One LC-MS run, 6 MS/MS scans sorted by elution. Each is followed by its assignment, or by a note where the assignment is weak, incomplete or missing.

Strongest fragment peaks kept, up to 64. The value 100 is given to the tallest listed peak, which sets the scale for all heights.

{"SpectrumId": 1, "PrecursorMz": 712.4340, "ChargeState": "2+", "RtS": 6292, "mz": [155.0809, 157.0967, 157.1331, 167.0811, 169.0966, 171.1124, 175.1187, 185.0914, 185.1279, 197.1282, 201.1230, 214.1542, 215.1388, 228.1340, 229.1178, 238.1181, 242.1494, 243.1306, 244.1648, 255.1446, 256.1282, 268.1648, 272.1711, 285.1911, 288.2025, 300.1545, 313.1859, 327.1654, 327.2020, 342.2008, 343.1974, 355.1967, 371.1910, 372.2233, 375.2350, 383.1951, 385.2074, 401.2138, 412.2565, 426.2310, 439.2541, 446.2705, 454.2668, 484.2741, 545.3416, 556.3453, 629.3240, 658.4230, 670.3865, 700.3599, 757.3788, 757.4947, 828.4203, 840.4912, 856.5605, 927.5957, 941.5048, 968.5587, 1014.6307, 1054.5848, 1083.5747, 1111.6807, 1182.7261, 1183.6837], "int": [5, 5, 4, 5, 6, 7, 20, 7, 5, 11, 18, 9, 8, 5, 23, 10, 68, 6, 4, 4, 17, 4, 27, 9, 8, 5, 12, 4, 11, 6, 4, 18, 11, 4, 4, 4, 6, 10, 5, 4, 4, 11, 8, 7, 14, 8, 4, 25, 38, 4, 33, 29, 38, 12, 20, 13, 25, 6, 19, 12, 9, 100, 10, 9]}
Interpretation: AGIAPSAVVLVATVR [99%]
Monoisotopic mass: 1422.8558 Da
Mass error: -1.7 ppm
Bond coverage: 11 of 14
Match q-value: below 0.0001
From protein: Formate--tetrahydrofolate ligase (fhs1, Q5LNV0)
Residues the ladder does not order: A1-I3, T13-V14
Ion assignments: 1111.6807 y11, 242.1494 b3, 757.4947 y7, 658.4230 y6, 856.5605 y8, 175.1187 y1, 1014.6307 y10, 355.1967 internal-PSAV, 201.1230 internal-TV, 256.1282 internal-APS, 545.3416 y5, 927.5957 y9, 313.1859 b4, 446.2705 y4, 1182.7261 y12, 238.1181 internal-APS-18, 285.1911 a4, 214.1542 a3, 454.2668 internal-PSAVV, 556.3453 y11^2+, 171.1124 internal-GI, 185.0914 internal-PS, 169.0966 internal-AP, 185.1279 internal-IA, 157.0967 internal-PS-28, 167.0811 internal-PS-18, 327.1654 internal-APSA, 375.2350 y3, 157.1331 internal-IA-28
Looks chimeric with: AAVELLAGALDEPR, charge 2, m/z 712.89; its peaks: 272.1711 y2, 371.1910 b4, 401.2138 y3, 484.2741 b5, 629.3240 y5, 700.3599 y6, 757.3788 y7, 828.4203 y8, 941.5048 y9, 1054.5848 y10

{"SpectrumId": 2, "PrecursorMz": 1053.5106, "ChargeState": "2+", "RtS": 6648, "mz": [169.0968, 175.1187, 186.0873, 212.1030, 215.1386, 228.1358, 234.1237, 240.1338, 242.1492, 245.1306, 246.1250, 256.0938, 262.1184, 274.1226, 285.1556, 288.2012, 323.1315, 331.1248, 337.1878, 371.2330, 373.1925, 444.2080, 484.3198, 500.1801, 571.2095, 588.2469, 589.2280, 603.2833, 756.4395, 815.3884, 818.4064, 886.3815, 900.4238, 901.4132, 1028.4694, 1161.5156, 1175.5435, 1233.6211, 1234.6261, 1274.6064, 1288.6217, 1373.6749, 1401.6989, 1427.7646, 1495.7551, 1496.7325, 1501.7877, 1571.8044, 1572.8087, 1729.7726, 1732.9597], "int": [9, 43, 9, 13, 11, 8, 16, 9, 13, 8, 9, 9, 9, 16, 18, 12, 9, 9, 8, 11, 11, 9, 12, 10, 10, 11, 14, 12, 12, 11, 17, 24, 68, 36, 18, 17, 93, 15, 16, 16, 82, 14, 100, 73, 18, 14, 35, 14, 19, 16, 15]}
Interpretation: NFDGTAVLIFQPAEEGGAGGR [90%]
Monoisotopic mass: 2105.0178 Da
Mass error: -5.3 ppm
Bond coverage: 9 of 20
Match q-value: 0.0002
From protein: Amidohydrolase family protein (SPO2811, Q5LPN7)
Residues the ladder does not order: N1-F2, D3-T5, A6-V7, P12-E14, E15-G20
Ion assignments: 1401.6989 y14, 1175.5435 y12, 1288.6217 y13, 900.4238 y10, 175.1187 y1, 1572.8087 y16 iso1, 1028.4694 y11, 818.4064 b8, 1729.7726 b17-17, 234.1237 a2, 1571.8044 y16, 589.2280 b6-17, 603.2833 y7, 588.2469 b6-18, 169.0968 internal-PA, 186.0873 internal-GGA, 262.1184 b2

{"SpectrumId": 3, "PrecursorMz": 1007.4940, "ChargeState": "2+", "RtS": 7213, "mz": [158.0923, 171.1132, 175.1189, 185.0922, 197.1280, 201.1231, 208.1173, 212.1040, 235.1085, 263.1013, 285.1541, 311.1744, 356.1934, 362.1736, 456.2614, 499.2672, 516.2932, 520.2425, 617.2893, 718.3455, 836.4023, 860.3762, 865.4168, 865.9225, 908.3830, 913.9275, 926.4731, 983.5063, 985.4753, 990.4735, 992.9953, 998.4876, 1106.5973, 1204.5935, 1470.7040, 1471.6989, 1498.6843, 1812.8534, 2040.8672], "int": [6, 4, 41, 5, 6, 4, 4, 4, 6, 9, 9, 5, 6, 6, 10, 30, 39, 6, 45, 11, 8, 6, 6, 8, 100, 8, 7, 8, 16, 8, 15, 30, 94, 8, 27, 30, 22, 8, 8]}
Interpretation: AC[+57.0215]GYRNWPMALTLAYAR [60%]
Ion assignments: 908.3830 b7, 1106.5973 y10, 175.1189 y1, 998.4876 prec-18^2+, 235.1085 internal-AY, 158.0923 y1-17

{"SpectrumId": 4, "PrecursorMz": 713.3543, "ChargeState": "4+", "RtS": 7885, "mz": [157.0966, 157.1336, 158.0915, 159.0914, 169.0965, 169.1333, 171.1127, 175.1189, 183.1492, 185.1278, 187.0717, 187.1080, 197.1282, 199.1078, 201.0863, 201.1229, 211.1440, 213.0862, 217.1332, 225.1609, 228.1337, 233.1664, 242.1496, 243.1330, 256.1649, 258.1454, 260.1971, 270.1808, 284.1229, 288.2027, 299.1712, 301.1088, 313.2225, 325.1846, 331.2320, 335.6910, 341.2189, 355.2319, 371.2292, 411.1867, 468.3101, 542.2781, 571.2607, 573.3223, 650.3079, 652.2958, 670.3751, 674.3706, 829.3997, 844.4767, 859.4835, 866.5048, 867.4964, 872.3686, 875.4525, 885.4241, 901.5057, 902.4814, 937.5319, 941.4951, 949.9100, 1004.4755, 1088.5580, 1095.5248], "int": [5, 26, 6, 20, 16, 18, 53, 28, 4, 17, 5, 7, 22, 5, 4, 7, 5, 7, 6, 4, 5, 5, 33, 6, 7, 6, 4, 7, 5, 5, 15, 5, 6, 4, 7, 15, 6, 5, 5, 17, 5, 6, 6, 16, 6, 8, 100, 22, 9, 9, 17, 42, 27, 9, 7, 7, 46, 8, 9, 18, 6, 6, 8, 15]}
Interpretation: AVVAGEYDHLPEGAFYMVGGIDEVIAK [90%]
Monoisotopic mass: 2849.3946 Da
Mass error: -2.3 ppm
Bond coverage: 7 of 26
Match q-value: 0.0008
From protein: ATP synthase subunit beta (atpD, Q5LNP1)
Residues the ladder does not order: A1-V2, G5-V18, G20-I21, D22-V24, I25-K27
Ion assignments: 171.1127 b2, 901.5057 y9, 674.3706 y6, 844.4767 y8, 331.2320 y3, 270.1808 b3, 201.1229 y2-17, 313.2225 y3-18, 341.2189 b4

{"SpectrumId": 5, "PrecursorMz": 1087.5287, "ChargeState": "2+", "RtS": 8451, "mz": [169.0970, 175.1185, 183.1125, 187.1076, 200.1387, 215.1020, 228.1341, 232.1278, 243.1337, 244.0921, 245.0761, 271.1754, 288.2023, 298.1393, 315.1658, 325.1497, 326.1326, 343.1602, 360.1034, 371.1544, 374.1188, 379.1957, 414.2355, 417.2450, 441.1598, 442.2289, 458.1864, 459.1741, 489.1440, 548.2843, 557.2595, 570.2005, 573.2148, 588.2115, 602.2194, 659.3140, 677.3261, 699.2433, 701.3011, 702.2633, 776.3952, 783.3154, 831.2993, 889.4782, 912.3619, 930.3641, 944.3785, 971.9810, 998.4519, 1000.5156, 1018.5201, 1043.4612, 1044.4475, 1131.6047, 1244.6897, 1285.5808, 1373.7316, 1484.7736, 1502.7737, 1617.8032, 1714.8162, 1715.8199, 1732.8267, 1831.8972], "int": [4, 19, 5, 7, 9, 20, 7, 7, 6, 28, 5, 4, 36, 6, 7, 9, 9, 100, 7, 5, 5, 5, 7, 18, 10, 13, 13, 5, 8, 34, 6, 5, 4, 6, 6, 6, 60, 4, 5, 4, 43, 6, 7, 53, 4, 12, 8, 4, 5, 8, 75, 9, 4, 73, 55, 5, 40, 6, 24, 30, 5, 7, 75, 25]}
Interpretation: VDQVDDEELLELVEMEIR [99%]
Monoisotopic mass: 2173.0460 Da
Mass error: -1.5 ppm
Bond coverage: 16 of 17
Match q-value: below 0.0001
From protein: Elongation factor Tu (tuf1, Q5LMR5)
Residues the ladder does not order: V1-D2
Ion assignments: 343.1602 b3, 1018.5201 y8, 1732.8267 y14, 1131.6047 y9, 677.3261 y5, 1244.6897 y10, 889.4782 y7, 776.3952 y6, 1373.7316 y11, 288.2023 y2, 548.2843 y4, 1617.8032 y13, 244.0921 internal-DQ, 1831.8972 y15, 1502.7737 y12, 215.1020 b2, 175.1185 y1, 417.2450 y3, 442.2289 b4, 458.1864 internal-DQVD, 930.3641 b8, 325.1497 b3-18, 326.1326 b3-17, 200.1387 internal-QV-28, 489.1440 internal-DDEE, 1000.5156 y8-18, 414.2355 a4, 360.1034 internal-DDE, 315.1658 a3, 1715.8199 y14-18 iso1, 187.1076 a2, 228.1341 internal-QV, 557.2595 b5, 1484.7736 y12-18, 659.3140 y5-18, 783.3154 b7-18, 243.1337 internal-EL, 245.0761 internal-DE, 1714.8162 y14-18, 459.1741 internal-VDDE, 374.1188 internal-DEE, 1285.5808 b11, 912.3619 b8-18, 271.1754 y2-17

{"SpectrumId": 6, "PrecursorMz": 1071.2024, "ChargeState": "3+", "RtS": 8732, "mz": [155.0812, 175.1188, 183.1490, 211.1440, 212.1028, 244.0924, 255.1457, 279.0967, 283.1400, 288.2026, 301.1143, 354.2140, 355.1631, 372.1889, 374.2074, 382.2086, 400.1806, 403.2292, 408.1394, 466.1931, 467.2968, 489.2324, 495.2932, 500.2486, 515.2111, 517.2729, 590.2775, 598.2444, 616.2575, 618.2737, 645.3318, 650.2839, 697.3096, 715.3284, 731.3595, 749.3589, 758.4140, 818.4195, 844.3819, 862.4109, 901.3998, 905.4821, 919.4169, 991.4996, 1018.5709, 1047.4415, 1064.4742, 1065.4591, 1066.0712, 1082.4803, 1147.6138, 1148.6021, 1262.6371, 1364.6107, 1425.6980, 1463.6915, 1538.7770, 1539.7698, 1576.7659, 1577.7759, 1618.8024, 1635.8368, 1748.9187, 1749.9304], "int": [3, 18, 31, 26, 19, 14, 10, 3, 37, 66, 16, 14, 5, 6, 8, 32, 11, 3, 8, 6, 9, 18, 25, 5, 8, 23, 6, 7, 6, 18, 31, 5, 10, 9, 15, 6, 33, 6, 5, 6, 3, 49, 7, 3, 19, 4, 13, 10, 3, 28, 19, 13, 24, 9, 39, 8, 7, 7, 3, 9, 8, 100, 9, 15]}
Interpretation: DQGVDTVFGYPGGAVLPIYDEIFLQNDIR [99%]
Monoisotopic mass: 3210.5873 Da
Mass error: -0.6 ppm
Bond coverage: 23 of 28
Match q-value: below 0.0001
From protein: Acetolactate synthase (ilvB, Q3V7J4)
Residues the ladder does not order: D1-Q2, F8-G9, P11-A14
Ion assignments: 1635.8368 y13, 288.2026 y2, 905.4821 y7, 1425.6980 y11, 283.1400 internal-PGGA, 758.4140 y6, 382.2086 internal-PGGAV, 183.1490 internal-LP-28, 645.3318 y5, 1082.4803 b10, 211.1440 internal-LP, 495.2932 internal-PGGAVL, 1262.6371 y10, 517.2729 y4, 1018.5709 y8, 212.1028 internal-PGG, 1147.6138 y9, 489.2324 internal-PIYD, 618.2737 internal-PIYDE, 175.1188 y1, 301.1143 b3, 1749.9304 y14 iso1, 731.3595 internal-PIYDEI, 244.0924 b2, 1064.4742 b10-18, 400.1806 b4, 1065.4591 b10-17, 697.3096 b7-18, 715.3284 b7, 1364.6107 b14, 1748.9187 y14, 1618.8024 y13-17, 408.1394 internal-YDE, 374.2074 internal-PIY, 515.2111 b5, 1463.6915 b15, 1539.7698 y28-18^2+, 1538.7770 y12, 919.4169 b9, 598.2444 b6-18, 616.2575 b6, 372.1889 a4, 818.4195 y13^2+, 500.2486 y4-17, 844.3819 b8-18, 279.0967 internal-YD, 155.0812 internal-PG, 1576.7659 b16, 403.2292 y3, 901.3998 b9-18

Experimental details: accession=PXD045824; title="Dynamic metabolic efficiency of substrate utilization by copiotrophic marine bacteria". The study's record names Alteromonas macleodii and Ruegeria pomeroyi DSS-3. Recorded for this sample: strain: DSS-3; material: cells; medium: acetate. Proteolysis: trypsin. Which instrument? Orbitrap Fusion.